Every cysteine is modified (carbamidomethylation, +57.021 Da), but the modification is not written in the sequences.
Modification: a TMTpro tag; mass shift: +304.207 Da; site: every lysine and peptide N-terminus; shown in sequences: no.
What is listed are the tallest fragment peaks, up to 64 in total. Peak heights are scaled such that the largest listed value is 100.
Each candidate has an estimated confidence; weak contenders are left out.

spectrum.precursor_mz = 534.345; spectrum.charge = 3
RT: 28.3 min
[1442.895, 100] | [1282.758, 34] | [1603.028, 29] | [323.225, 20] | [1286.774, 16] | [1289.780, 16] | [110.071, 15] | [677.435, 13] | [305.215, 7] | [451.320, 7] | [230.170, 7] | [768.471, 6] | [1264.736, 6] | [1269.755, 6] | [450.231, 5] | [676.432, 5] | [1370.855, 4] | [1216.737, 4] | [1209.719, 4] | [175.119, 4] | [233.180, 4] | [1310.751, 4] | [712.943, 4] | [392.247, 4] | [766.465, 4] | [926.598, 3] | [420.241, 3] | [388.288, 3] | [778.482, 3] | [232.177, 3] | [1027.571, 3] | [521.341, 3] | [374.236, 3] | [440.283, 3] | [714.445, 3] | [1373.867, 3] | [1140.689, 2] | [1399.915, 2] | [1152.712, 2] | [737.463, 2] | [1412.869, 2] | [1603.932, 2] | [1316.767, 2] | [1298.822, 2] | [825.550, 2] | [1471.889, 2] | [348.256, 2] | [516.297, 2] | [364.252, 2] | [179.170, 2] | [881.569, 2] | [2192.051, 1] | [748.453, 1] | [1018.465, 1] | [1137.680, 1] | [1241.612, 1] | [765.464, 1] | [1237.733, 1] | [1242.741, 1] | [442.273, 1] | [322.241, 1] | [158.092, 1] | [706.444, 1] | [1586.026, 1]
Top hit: SKTPGAK
Certainty: 55%
Runners-up: SKAPTGK (confidence 35%)
Different peptides fit this precursor.
Peaks accounted for (best match):
y1: 451.320
y4: 676.432
b1: 392.247
a1: 364.252
tag ion: 305.215

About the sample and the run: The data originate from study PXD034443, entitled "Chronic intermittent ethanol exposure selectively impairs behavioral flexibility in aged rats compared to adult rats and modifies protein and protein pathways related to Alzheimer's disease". organism=Rattus norvegicus. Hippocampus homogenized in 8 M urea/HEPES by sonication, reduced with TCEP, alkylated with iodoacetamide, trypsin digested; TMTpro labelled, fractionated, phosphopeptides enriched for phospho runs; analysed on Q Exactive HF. Sample details: material: hippocampus; time: aged (70 weeks old at start); tmt mix: ethanol gavage and water gavage rats; fraction: 5. For digestion, trypsin was used. For these measurements the instrument was Q Exactive HF.